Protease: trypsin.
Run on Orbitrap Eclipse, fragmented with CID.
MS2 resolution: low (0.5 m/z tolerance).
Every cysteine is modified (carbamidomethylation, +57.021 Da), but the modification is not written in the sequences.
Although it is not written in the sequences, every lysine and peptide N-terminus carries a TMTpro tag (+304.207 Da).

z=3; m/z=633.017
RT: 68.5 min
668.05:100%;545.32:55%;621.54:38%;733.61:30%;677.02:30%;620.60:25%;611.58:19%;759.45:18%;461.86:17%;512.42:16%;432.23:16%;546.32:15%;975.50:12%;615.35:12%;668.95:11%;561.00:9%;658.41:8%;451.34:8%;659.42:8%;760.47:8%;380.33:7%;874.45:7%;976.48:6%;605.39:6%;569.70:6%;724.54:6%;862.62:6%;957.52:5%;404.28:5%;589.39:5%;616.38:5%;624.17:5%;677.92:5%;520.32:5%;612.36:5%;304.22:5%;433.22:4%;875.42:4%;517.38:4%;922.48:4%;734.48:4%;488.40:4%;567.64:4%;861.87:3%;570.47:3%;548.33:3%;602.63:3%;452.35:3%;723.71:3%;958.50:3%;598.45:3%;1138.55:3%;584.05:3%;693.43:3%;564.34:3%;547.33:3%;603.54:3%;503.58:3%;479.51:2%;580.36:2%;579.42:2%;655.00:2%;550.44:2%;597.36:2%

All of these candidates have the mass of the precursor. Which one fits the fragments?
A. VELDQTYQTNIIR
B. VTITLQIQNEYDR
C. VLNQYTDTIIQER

Pick C, VLNQYTDTIIQER. A count of matched b and y ions gives 2 for A, 2 for B and 14 for C.

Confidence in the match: 99%
Annotated peaks: 668.05 b9-H2O++, 545.32 y4, 733.61 b10++, 677.02 b9++, 620.60 b8++, 611.58 b8-H2O++, 759.45 y6 or b4, 461.86 b5++, 512.42 b6++, 432.23 y3, 546.32 y4 M+1, 975.50 y8, 561.00 b7-H2O++ or y9-H2O++, 658.41 y5, 874.45 y7, 976.48 y8 M+1, 957.52 y8-H2O, 404.28 b1, 304.22 y2, 433.22 y3 M+1, 875.42 y7 M+1, 517.38 b2, 922.48 b5, 488.40 y8++